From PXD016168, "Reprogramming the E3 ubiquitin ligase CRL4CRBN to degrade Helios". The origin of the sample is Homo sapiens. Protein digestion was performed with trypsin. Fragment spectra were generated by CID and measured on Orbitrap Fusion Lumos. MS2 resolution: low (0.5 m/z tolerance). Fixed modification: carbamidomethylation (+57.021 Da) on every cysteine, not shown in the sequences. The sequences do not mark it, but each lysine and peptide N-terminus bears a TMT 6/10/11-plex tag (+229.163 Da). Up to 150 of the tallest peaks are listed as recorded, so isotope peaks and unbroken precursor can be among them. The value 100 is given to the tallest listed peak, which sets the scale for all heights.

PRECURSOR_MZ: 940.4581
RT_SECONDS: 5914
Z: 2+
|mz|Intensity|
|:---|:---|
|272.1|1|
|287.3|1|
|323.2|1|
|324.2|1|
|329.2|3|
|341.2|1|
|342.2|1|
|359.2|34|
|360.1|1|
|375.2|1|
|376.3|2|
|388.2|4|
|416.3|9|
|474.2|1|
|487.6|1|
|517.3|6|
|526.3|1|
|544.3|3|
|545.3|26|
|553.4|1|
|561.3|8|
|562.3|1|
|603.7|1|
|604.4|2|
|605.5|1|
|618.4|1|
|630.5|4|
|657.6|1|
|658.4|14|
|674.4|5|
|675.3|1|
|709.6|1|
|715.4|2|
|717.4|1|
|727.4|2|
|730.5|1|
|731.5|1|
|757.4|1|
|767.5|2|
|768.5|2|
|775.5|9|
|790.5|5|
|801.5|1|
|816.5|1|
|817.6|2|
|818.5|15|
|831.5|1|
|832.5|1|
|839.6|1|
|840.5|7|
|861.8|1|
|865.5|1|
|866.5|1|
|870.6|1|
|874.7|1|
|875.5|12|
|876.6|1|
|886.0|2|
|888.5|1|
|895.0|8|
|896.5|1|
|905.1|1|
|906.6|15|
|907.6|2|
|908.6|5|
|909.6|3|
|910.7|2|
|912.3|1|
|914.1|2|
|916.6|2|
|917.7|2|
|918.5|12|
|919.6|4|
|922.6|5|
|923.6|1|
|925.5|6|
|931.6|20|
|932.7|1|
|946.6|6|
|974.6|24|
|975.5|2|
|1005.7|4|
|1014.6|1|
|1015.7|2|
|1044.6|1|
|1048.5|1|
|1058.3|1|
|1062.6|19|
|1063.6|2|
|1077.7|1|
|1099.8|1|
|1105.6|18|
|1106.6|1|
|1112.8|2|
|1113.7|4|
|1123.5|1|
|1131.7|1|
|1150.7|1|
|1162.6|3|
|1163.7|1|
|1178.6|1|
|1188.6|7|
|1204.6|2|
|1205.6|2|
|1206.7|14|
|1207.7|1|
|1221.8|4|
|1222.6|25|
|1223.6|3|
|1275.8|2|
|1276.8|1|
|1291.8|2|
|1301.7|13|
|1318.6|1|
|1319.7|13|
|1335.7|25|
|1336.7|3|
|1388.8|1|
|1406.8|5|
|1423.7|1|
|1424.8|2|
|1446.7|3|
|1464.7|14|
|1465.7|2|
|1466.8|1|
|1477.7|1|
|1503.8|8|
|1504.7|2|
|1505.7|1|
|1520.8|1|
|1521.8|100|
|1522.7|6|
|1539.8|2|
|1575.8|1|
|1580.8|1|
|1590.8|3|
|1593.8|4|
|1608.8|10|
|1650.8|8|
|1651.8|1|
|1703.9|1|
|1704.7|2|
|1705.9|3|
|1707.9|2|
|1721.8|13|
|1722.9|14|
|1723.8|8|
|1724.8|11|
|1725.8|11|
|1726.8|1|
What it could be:
  GEELCGVMTISDSPR 99%
Elemental formula: C74[13C]4H131N20[15N]O28S2; Calculated mass: 1878.9018 Da; Share of listed intensity explained: 69%; Neutral mass: 1878.902 Da
Fragment matches: 1521.8 (b12), 359.2 (y3), 545.3 (b3), 1222.6 (y11), 1335.7 (y12), 974.6 (b7), 931.6 (prec-H2O++), 1062.6 (y10), 1105.6 (b8), 906.6 (y8), 818.5 (b5), 658.4 (b4), 1464.7 (y13), 1206.7 (b9), 1301.7 (b10-H2O), 1319.7 (b10), 875.5 (b6), 1608.8 (b13), 775.5 (y7), 416.3 (b2), 1503.8 (b12-H2O), 561.3 (y5), 1188.6 (b9-H2O), 517.3 (a3), 1522.7 (b12 isotope), 946.6 (a7), 790.5 (a5), 1406.8 (b11), 674.4 (y6), 630.5 (a4), 1005.7 (y9), 1593.8 (y14), 1446.7 (y13-H2O), 1590.8 (b13-H2O), 1705.9 (b14), 544.3 (y5-NH3), 1336.7 (y12 isotope), 1223.6 (y11 isotope), 1504.7 (b12-H2O isotope), 907.6 (y8 isotope), 1205.6 (y11-NH3), 1063.6 (y10 isotope), 1465.7 (y13 isotope), 975.5 (b7 isotope), 876.6 (b6 isotope), 1106.6 (b8 isotope), 1207.7 (b9 isotope), 562.3 (y5 isotope), 360.1 (y3 isotope), 675.3 (y6 isotope)